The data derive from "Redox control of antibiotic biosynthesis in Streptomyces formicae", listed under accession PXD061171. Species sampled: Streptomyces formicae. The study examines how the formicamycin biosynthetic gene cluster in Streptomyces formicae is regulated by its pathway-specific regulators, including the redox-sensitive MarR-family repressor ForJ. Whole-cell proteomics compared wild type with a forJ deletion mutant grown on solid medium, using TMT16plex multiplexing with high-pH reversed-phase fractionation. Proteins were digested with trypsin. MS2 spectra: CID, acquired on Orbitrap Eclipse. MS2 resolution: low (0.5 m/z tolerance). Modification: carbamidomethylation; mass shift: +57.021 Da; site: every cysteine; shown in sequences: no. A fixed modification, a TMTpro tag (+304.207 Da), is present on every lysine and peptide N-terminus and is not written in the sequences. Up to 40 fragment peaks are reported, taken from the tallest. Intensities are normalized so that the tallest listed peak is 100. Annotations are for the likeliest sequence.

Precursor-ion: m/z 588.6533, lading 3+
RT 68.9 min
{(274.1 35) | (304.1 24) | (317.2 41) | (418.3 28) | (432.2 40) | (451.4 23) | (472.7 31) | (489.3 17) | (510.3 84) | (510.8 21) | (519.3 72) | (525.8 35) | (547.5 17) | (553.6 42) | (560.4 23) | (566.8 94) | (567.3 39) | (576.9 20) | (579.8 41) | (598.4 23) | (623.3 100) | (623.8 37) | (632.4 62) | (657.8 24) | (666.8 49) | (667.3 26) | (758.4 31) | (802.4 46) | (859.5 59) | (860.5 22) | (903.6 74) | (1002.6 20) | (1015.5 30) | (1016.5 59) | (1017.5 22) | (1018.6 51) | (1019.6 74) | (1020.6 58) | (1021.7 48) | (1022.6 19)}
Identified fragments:
y2 304.1
y3 432.2
y4 519.3
y5 632.4
y7 802.4
y9 1002.6
b7 1019.6
b7^2 510.3
b8^2 566.8
b9^2 623.3
b10^2 666.8
b6-18^2 472.7
b7+i 1020.6
Potential peptides:
#1 ENVDSLGLISQER - 0.99
Modified residues: only the fixed ones; Formula: C68[13C]7H127N19[15N]2O27; Share of listed intensity explained: 45%; Bonds covered: 7 of 12; Observed mass: 1762.938 Da; Stretches of unproven order: E1-D4, S5-L6, E12-R13